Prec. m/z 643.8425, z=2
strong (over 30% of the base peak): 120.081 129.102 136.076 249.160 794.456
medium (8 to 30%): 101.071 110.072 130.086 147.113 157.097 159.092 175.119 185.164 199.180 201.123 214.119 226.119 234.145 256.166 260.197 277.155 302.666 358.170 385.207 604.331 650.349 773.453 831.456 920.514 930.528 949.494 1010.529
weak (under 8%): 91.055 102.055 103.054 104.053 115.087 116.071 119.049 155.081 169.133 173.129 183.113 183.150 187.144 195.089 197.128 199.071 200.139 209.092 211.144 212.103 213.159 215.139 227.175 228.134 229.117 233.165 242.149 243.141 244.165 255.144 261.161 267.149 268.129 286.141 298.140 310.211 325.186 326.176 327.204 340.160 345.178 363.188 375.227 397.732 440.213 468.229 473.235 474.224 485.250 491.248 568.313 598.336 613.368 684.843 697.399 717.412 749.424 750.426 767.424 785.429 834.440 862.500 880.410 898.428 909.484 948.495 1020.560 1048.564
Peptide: YITDPVLFYR, 0.99
Modifications: none; Formula: C63H91N13O16; Monoisotopic mass: 1285.6707 Da; Precursor error: -0.2 ppm; Intensity explained: 39%; Cleavages seen: 8 of 9; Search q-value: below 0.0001; Species: Echinococcus multilocularis; Stretches of unproven order: Y1-I2
Marked peaks:
120.081 → imm F
136.076 → imm Y
175.119 → y1+
249.160 → a2+
277.155 → b2+
310.211 → PVL internal
397.732 → y6++
468.229 → y3-NH3+
485.250 → y3+
598.336 → y4+
697.399 → y5+
794.456 → y6+
909.484 → y7+
949.494 → b8+
1010.529 → y8+

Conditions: Organism: Echinococcus multilocularis. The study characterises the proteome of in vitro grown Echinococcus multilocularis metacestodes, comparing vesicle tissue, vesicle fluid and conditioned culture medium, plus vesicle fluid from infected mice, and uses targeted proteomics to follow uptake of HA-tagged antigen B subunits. Sample details: material: metacestode vesicle tissue; method: nanoLC C18, Q Exactive, data-dependent label-free. The digesting enzyme was trypsin. Tandem mass spectra were obtained by HCD.